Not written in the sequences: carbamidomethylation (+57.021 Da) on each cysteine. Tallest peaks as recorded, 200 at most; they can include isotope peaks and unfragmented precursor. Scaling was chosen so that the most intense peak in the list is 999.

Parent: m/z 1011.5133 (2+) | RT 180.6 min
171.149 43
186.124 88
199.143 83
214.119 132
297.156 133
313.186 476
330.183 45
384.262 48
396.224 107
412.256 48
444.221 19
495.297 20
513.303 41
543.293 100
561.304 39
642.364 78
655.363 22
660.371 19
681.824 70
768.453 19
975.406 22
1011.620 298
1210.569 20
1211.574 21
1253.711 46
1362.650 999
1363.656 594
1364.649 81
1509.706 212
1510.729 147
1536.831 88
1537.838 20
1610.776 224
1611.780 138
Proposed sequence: VVNVTFPEDYQNLDLAGK
Est. probability: 90%
PTMs: none; Formula: C91H140N22O30; Precursor mass error: +0.7 ppm; Backbone bonds with an ion: 5 of 17; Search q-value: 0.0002; Source protein: Trigger factor (tig, Q88KJ1); Measured neutral mass: 2021.012 Da; Stretches of unproven order: P7-K18
Fragment assignments:
  171.149 a2
  186.124 y2-H2O
  199.143 b2
  214.119 internal VN
  313.186 b3
  384.262 a4
  412.256 b4
  495.297 b5-H2O
  513.303 b5
  642.364 b6-H2O
  660.371 b6
  681.824 y12 2+
  1362.650 y12
  1363.656 y12 13C
  1364.649 y12 13C2
  1509.706 y13
  1610.776 y14
  1611.780 y14 13C

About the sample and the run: The material is from Pseudomonas putida KT2440. Experimental condition: strain: PaW85 (KT2440 isogenic); material: whole cells; genotype: truA deletion; medium: M9 glucose + casamino acids; time: mid-log phase. Digest: trypsin. Measurements were performed with LTQ Orbitrap XL as the instrument.